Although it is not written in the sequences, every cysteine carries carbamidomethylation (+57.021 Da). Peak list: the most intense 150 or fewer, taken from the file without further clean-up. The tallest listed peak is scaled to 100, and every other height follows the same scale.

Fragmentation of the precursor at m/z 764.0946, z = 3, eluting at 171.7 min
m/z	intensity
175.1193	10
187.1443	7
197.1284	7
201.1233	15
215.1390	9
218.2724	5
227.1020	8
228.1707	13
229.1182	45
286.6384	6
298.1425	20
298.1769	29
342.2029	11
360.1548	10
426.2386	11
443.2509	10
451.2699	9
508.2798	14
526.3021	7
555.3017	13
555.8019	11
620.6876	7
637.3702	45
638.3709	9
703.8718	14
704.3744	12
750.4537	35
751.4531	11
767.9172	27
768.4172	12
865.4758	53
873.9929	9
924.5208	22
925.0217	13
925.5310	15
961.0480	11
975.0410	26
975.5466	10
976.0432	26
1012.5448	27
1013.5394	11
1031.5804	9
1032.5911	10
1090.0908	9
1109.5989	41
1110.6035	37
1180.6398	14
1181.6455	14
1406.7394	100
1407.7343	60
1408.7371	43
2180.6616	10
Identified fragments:
m/z 175.1193: y1
m/z 187.1443: internal-LT-CO
m/z 197.1284: internal-LT-H2O
m/z 201.1233: a2
m/z 215.1390: internal-LT
m/z 227.1020: internal-PE
m/z 228.1707: internal-VK
m/z 229.1182: b2
m/z 298.1425: internal-PEA
m/z 342.2029: b3
m/z 360.1548: internal-PFD
m/z 426.2386: internal-KPEA
m/z 443.2509: b4
m/z 451.2699: y3
m/z 555.3017: y9^2
m/z 555.8019: y9^2 isotope
m/z 637.3702: y5
m/z 638.3709: y5 isotope
m/z 703.8718: y12^2
m/z 704.3744: y12^2 isotope
m/z 750.4537: y6
m/z 751.4531: y6 isotope
m/z 767.9172: y13^2
m/z 768.4172: y13^2 isotope
m/z 865.4758: y7
m/z 873.9929: y15^2
m/z 924.5208: y16^2
m/z 925.0217: y16^2 isotope
m/z 925.5310: y16^2 2nd isotope
m/z 975.0410: y17^2
m/z 975.5466: y17^2 isotope
m/z 1012.5448: y8
m/z 1013.5394: y8 isotope
m/z 1031.5804: y18^2
m/z 1109.5989: y9
m/z 1110.6035: y9 isotope
m/z 1180.6398: y10
m/z 1181.6455: y10 isotope
m/z 1406.7394: y12
m/z 1407.7343: y12 isotope
m/z 1408.7371: y12 2nd isotope
Ranking: {"IDLTTIVKPEAPFDLSVIYR": "99%"}
PTMs: none; Molecular formula: C107H172N24O31; Mass error: -0.0 ppm; Matched intensity: 87%; Neutral mass: 2289.262 Da

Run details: The material is from Homo sapiens. Recorded for this sample: strain: SKOV3; material: exosomes from cell culture; health: epithelial ovarian cancer; method: Q Exactive LC-MS/MS. The experiment used HCD for fragmentation.